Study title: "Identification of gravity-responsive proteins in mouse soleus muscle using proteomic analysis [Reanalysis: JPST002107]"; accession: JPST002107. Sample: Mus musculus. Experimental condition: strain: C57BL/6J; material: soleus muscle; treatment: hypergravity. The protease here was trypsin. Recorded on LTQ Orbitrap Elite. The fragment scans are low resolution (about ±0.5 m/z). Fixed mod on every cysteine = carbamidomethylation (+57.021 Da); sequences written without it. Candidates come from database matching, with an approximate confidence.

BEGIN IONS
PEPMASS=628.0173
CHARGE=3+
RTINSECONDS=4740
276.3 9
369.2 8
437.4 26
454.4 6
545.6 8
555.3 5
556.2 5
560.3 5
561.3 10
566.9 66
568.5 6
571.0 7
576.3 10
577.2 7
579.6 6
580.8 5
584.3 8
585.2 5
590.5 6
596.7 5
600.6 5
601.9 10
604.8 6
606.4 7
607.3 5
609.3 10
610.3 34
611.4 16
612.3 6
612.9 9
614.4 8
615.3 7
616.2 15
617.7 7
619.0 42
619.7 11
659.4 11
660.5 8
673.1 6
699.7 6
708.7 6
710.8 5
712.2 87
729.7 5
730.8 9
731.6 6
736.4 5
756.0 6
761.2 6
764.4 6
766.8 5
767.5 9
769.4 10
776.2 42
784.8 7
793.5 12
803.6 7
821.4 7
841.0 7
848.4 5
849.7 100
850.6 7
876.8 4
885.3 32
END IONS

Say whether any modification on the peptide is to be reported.
No, there is none to report.

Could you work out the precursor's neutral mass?
Using (m/z − 1.00728) × 3, the mass is 1881.030 Da.

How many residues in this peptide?
16 residues.

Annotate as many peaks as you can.
y7²⁺: 437.4
y14³⁺: 566.9
y10²⁺: 601.9
b12-H2O²⁺: 659.4
y12²⁺: 712.2
y13²⁺: 776.2
b7: 793.5
y14²⁺: 849.7
y15²⁺: 885.3

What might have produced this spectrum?
IAFQYGITDLRGMLKR
Match probability: 99%

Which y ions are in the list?
y7, y10, y12, y13, y14 and y15.

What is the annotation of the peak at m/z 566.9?
Ion y14³⁺ is the peak at m/z 566.9: the last 14 residues (FQYGITDLRGMLKR), charge 3+.

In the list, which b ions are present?
b7.

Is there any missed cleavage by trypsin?
2 left uncut: after R11 and K15.